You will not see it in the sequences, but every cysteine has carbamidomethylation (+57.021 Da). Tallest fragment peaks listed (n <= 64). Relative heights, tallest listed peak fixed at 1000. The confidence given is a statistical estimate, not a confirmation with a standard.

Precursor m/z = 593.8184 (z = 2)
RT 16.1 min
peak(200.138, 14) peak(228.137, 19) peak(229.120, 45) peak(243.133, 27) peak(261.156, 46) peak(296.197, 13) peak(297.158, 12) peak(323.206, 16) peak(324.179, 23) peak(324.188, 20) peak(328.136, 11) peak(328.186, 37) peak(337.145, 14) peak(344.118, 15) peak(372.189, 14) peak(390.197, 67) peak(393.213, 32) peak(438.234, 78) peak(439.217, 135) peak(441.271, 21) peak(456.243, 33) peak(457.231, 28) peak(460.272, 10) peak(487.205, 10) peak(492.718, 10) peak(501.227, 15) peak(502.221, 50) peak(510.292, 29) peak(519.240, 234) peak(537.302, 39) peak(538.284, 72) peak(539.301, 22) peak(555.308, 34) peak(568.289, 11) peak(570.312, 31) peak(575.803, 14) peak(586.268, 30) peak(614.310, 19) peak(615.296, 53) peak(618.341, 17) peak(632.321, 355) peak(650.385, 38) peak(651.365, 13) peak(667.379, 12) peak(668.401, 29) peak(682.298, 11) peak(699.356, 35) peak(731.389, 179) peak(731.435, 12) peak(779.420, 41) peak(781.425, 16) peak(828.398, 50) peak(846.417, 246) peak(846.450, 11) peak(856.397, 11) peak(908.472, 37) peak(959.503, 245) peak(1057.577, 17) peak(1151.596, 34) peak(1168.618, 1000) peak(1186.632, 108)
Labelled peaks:
y2 +NK	261.156
y3 +E	390.197
y4 +E	519.240
y5 +L	632.321
y6 +V	731.389
y7 +D	846.417
y8 +L	959.503
b2 +QV	228.137
b4 +LD	456.243
b5 +V	555.308
b6 +L	668.401
y3-H2O	372.189
y4-H2O	501.227
y4-NH3	502.221
y5-H2O	614.310
y5-NH3	615.296
y7-H2O	828.398
b3-H2O	323.206
b3-NH3	324.188
b4-H2O	438.234
b4-NH3	439.217
b5-H2O	537.302
b5-NH3	538.284
b6-H2O	650.385
b6-NH3	651.365
b7-H2O	779.420
b8-H2O	908.472
a2	200.138
prec	1186.632
internal-LE	243.133
internal-VLD	328.186
internal-LDVL	441.271
internal-DVLE	457.231
Interpretation: QVLDVLEENK
Confidence in the match: confident
Mods: none
Calculated mass: 1185.6241 Da
Explained intensity: 62%
Measured neutral mass: 1185.622 Da
Residues the ladder does not order: Q1-V2, N9-K10

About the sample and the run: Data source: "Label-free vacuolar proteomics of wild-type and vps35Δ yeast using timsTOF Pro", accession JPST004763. The biological source of the sample is Saccharomyces cerevisiae. Recorded for this sample: strain: BY4741; material: isolated vacuoles; genotype: vps35 deletion; time: stationary phase. Digestion of the proteins employed trypsin. The peptides were measured on timsTOF Pro.